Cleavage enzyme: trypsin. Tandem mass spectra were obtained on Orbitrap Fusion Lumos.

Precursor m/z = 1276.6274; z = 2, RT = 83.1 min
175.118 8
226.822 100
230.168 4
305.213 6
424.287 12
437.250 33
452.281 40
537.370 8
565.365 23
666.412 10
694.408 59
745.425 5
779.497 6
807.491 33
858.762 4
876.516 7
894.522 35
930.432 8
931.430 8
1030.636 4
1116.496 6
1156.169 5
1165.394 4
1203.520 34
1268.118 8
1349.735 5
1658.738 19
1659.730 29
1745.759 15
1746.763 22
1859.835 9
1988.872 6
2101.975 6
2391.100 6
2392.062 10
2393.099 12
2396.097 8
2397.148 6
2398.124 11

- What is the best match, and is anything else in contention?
  #1 (+304.21)-FLEISPGSVDSGEFSSGDYVR (0.99)

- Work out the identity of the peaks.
  175.118 → y1
437.250 → y3
930.432 → y8
1116.496 → y10
1203.520 → y11
1658.738 → y16
1745.759 → y17
452.281 → b1
565.365 → b2
694.408 → b3
807.491 → b4
894.522 → b5
1349.735 → b10
876.516 → b5-H2O
424.287 → a1
537.370 → a2
666.412 → a3
779.497 → a4
1268.118 → precursor-NH3 2+
305.213 → tag ion
931.430 → y8 13C
1659.730 → y16 13C
1746.763 → y17 13C

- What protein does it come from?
  ABC-type organic solvent resistance transport system substrate-bindin protein (Bd3803, Q6MGW6), residues 114 to 134.